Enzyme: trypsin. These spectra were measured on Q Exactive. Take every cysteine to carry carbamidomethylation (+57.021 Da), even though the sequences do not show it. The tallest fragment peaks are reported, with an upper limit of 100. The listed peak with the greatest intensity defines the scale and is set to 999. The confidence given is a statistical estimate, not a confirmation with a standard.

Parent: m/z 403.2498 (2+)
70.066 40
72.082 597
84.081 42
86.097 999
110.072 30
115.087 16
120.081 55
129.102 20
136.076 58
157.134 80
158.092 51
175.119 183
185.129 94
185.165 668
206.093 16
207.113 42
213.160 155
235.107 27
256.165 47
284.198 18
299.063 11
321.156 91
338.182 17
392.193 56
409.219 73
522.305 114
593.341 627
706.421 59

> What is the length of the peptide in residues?
7 residues in total.

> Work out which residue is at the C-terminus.
Arginine (R)

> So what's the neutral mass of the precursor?
A neutral mass of 804.485 Da follows from (m/z − 1.00728) × 2.

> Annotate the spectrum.
imm. L/I (86.097), a2 (185.165), y5 (593.341), imm. V (72.082), y1 (175.119), b2 (213.160), y4 (522.305), int(IA) (185.129), y2-NH3 (321.156), int(IA-CO) (157.134), y3 (409.219), y6 (706.421), imm. Y (136.076), y3-NH3 (392.193), y1-NH3 (158.092), int(ALA) (256.165), int(AY-CO) (207.113), int(AY) (235.107), b3 (284.198), y2 (338.182)

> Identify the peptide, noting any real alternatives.
VIALAYR
Posterior probability: 99%